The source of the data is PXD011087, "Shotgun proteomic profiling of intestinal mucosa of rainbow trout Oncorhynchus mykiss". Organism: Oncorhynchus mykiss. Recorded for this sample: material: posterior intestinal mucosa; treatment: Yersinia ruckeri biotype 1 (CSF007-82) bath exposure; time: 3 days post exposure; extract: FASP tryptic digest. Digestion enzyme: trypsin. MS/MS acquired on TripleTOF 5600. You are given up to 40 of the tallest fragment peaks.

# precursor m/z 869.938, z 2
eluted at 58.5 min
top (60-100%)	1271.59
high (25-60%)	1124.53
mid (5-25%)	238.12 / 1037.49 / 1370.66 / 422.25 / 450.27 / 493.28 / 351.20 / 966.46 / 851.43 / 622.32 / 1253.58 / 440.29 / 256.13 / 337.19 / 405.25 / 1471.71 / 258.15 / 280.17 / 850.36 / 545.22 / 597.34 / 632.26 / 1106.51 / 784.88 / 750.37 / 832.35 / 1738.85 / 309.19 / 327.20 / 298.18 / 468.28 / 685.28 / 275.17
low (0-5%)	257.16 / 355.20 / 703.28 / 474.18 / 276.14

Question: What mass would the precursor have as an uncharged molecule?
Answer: 1737.861 Da, found by subtracting 1.00728 from the m/z and multiplying the difference by 2.

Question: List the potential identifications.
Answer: LGPTVFSADTQEAFQK 0.99

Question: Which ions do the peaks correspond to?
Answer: 238.12 GPT-18 internal | 256.13 GPT internal | 257.16 y2-18 | 258.15 y2-17 | 275.17 y2 | 276.14 FQ internal | 280.17 PTV-18 internal | 298.18 PTV internal | 351.20 b4-18 | 355.20 GPTV internal | 440.29 a5 | 450.27 b5-18 | 468.28 b5 | 474.18 DTQE internal | 493.28 y4 | 597.34 b6-18 | 622.32 y5 | 750.37 y6 | 784.88 y14(2+) | 851.43 y7 | 966.46 y8 | 1037.49 y9 | 1106.51 y10-18 | 1124.53 y10 | 1253.58 y11-18 | 1271.59 y11 | 1370.66 y12 | 1471.71 y13

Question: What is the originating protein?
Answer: Hemoglobin subunit beta (HBB4, C1BG67), residues 119 to 134.

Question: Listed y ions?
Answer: y2, y4, y5, y6, y7, y8, y9, y10, y11, y12, y13 and y14.

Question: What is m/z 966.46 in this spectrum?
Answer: Ion: y8. m/z: 966.46. Corresponds to the last 8 residues (DTQEAFQK), charge 1+.

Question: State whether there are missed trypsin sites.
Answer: No site was missed.